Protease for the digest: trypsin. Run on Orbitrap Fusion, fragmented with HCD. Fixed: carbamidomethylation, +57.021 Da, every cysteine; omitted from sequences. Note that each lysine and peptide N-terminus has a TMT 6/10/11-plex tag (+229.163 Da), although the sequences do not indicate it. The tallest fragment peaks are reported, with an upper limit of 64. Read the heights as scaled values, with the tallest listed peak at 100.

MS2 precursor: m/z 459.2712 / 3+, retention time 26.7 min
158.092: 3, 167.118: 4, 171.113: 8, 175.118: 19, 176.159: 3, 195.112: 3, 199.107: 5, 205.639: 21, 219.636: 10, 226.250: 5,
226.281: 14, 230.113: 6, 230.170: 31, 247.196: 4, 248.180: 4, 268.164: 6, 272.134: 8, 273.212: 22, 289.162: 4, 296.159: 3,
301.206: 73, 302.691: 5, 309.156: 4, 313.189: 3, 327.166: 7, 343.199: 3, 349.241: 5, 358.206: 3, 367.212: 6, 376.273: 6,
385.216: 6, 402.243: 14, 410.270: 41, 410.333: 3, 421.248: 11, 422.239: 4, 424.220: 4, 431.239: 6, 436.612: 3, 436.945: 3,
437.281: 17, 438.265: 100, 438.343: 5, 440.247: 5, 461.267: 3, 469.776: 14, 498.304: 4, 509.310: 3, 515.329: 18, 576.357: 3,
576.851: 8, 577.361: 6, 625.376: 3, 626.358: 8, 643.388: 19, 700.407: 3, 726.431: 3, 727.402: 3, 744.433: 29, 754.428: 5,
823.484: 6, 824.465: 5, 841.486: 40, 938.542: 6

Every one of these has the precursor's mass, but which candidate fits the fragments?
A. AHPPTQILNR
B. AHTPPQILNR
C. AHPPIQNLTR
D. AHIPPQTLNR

A - AHPPTQILNR. Totals of matched b and y ions: 16 for A, 12 for B, 10 for C and 8 for D.

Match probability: 99%
Ions assigned:
y1-NH3: 158.092
int PP-CO: 167.118
int PT-CO: 171.113
y1: 175.118
int PP: 195.112
int PT: 199.107
b2^2: 219.636
int TQ: 230.113
tag ion: 230.170
b3^2: 268.164
y2-NH3: 272.134
a1: 273.212
y2: 289.162
int PPT: 296.159
b1: 301.206
int PTQ-H2O: 309.156
int PTQ: 327.166
int TQI: 343.199
b5-H2O^2: 358.206
b5^2: 367.212
y3-NH3: 385.216
y3: 402.243
a2: 410.270
y7^2: 421.248
b6-H2O^2: 422.239
int PPTQ: 424.220
b6^2: 431.239
b2: 438.265
int PTQI: 440.247
y8-NH3^2: 461.267
y8^2: 469.776
y4-NH3: 498.304
y4: 515.329
y5-NH3: 626.358
y5: 643.388
y6-H2O: 726.431
y6-NH3: 727.402
y6: 744.433
y7-H2O: 823.484
y7-NH3: 824.465
y7: 841.486
y8: 938.542